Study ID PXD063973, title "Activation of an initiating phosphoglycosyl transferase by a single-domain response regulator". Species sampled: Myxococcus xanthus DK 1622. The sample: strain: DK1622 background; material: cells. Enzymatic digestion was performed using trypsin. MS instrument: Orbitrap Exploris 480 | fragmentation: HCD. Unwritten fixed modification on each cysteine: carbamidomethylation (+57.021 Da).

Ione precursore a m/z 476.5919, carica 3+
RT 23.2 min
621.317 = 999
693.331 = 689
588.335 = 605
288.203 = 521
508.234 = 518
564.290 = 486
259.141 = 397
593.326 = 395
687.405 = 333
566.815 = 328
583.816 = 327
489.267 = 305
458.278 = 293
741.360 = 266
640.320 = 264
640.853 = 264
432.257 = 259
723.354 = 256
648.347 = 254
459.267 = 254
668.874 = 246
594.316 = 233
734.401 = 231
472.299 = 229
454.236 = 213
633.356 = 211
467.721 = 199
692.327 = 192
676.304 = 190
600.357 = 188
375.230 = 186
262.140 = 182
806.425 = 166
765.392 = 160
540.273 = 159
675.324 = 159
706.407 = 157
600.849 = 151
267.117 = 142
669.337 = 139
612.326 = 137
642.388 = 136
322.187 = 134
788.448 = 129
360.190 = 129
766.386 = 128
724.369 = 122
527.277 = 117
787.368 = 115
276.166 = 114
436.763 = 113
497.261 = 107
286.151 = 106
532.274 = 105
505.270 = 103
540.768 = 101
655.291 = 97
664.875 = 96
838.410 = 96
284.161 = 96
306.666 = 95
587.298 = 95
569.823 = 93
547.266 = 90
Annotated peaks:
m/z 262.14: y2 +DK
m/z 375.23: y3 +L
m/z 489.27: y4 +N
m/z 588.34: y5 +V
m/z 687.41: y6 +V
m/z 788.45: y7 +T
m/z 286.15: b2 +ER
m/z 454.24: b4 +PA
m/z 640.32: b5 +W
m/z 741.36: b6 +T
m/z 527.28: b9++ +VVN
m/z 583.82: b10++ +L
m/z 640.85: y11-H2O++
m/z 723.35: b6-H2O
m/z 612.33: a5
Leading candidate: ERPAWTVVNLDK
P(correct): 0.99
Monoisotopic mass: 1426.7569 Da
Error: -2.1 ppm
Intensity explained: 26%
Backbone bonds with an ion: 8 of 11
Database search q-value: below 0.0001
Likely co-fragmented peptide: RMYGLLENQFR (3+), giving y2 322.19, b4 508.23, y4 564.29, b5 621.32, y5 693.33, b6 734.40